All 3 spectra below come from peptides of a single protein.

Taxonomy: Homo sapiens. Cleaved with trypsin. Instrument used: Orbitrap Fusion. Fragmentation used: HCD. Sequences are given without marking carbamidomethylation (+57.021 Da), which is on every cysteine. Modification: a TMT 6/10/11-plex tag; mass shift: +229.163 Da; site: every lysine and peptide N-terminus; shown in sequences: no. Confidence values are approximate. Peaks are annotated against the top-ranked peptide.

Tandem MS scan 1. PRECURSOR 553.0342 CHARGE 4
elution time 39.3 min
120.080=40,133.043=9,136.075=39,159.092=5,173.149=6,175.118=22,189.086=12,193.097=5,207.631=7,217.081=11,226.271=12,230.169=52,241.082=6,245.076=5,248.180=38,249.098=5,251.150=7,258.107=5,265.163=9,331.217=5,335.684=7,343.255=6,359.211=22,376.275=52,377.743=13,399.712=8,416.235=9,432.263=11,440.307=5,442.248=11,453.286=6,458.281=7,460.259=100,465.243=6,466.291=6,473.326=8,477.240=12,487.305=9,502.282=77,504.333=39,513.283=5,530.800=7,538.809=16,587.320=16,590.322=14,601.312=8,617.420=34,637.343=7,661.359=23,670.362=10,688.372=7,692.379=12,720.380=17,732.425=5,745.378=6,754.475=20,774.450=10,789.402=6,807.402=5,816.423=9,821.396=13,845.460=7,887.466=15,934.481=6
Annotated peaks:
- 376.28: y1
- 504.33: y2
- 617.42: y3
- 754.48: y4
- 377.74: y4++
- 637.34: y8++
- 745.38: y10++
- 359.21: b1
- 460.26: b2
- 720.38: b4
- 807.40: b5
- 487.31: y2-NH3
- 442.25: b2-H2O
- 789.40: b5-H2O
- 331.22: a1
- 432.26: a2
- 692.38: a4
- 189.09: int(SE-CO)
- 217.08: int(SE)
- 245.08: int(ED)
- 251.15: int(HL)
- 120.08: F immonium
- 136.08: Y immonium
- 230.17: tag ion
Best hit: ETPYSEEDFQHLQK
Confidence: almost certain, 99%

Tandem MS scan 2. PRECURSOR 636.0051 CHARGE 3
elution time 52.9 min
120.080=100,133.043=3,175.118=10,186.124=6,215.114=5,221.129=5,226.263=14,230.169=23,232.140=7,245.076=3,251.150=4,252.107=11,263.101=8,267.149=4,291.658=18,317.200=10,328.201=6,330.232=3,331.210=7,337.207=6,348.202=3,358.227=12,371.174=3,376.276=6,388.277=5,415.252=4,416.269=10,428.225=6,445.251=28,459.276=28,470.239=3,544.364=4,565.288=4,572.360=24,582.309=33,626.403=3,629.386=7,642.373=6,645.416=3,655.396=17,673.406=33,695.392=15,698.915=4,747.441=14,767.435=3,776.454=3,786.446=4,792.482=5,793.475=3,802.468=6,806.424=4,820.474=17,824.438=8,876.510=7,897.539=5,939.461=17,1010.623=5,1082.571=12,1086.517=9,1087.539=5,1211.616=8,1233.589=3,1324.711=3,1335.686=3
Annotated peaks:
- 175.12: y1
- 232.14: y2
- 331.21: y3
- 445.25: y4
- 582.31: y5
- 291.66: y5++
- 695.39: y6
- 348.20: y6++
- 824.44: y7
- 939.46: y8
- 470.24: y8++
- 1233.59: y10
- 358.23: b1
- 459.28: b2
- 572.36: b3
- 673.41: b4
- 820.47: b5
- 1082.57: b7
- 1211.62: b8
- 1324.71: b9
- 215.11: y2-NH3
- 428.23: y4-NH3
- 565.29: y5-NH3
- 806.42: y7-H2O
- 655.40: b4-H2O
- 802.47: b5-H2O
- 330.23: a1
- 544.36: a3
- 645.42: a4
- 792.48: a5
- 245.08: int(DE)
- 251.15: int(LH)
- 252.11: int(HN)
- 263.10: int(FD)
- 120.08: F immonium
- 230.17: tag ion
Best hit: QTLTFFDELHNVGR
Confidence: almost certain, 99%

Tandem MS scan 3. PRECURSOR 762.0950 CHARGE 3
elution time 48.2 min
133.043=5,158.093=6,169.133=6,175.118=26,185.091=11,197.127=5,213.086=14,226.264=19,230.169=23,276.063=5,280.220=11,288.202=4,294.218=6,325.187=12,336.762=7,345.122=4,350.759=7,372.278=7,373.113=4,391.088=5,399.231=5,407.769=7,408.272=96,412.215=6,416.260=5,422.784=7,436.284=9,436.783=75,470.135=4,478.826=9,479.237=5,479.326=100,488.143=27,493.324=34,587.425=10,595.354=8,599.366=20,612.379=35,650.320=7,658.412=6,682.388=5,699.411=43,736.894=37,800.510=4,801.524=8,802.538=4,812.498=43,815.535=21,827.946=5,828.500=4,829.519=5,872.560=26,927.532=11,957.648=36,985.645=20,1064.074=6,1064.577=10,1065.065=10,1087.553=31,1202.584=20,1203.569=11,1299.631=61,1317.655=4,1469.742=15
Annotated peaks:
- 175.12: y1
- 288.20: y2
- 416.26: y3
- 612.38: y5
- 699.41: y6
- 812.50: y7
- 927.53: y8
- 1087.55: y9
- 1202.58: y10
- 1299.63: y11
- 650.32: y11++
- 1469.74: y13
- 587.43: b1
- 294.22: b1++
- 350.76: b2++
- 815.54: b3
- 408.27: b3++
- 872.56: b4
- 436.78: b4++
- 985.65: b5
- 493.32: b5++
- 599.37: b7++
- 736.89: b9++
- 158.09: y1-NH3
- 399.23: y3-NH3
- 595.35: y5-NH3
- 682.39: y6-NH3
- 827.95: b11-H2O++
- 957.65: a5
- 169.13: int(PV-CO)
- 185.09: int(SP)
- 197.13: int(PV)
- 213.09: int(PD)
- 276.06: int(DC)
- 325.19: int(PVQ)
- 391.09: int(DCD)
- 412.22: int(SPVQ)
- 488.14: int(PDCD)
- 133.04: C(cam) immonium
- 230.17: tag ion
Best hit: KLDGIPDCDISPVQIR
Confidence: almost certain, 99%

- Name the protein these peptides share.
  Protein MIS12 homolog (MIS12, Q9H081).

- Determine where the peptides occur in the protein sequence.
  KLDGIPDCDISPVQIR (46-61), ETPYSEEDFQHLQK (106-119), QTLTFFDELHNVGR (154-167).

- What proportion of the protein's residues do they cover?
  Residues covered: 44; residues in the protein: 205; coverage: 21%.